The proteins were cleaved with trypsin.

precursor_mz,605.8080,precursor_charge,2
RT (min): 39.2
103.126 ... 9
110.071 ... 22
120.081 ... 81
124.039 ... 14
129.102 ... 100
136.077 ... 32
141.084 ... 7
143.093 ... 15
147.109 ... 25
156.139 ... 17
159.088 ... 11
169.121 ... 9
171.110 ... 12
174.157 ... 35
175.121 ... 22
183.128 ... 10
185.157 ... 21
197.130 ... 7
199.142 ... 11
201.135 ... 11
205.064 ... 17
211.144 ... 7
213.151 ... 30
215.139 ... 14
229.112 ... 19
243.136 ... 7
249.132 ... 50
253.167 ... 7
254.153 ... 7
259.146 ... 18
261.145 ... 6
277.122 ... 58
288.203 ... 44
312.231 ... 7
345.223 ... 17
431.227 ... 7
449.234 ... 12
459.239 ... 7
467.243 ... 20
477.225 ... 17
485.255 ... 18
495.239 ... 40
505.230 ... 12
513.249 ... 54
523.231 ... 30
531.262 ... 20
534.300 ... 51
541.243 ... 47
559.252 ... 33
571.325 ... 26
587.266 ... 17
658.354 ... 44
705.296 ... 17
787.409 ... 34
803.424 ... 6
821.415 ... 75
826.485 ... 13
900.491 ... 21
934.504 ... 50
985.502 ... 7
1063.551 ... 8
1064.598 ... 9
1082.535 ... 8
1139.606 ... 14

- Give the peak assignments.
  175.12 [y1 +R]; 288.20 [y2 +L]; 345.22 [y3 +G]; 571.33 [y5 +PE]; 658.35 [y6 +S]; 821.42 [y7 +Y]; 934.50 [y8 +I]; 1063.55 [y9 +E]; 277.12 [b2 +FE]; 803.42 [y7-H2O]; 459.24 [y8-NH3++]; 120.08 [Imm-F]; 136.08 [Imm-Y]

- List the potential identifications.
  FEIYSPEGLR
How sure: 0.99

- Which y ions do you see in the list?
  y1, y2, y3, y5, y6, y7, y8 and y9.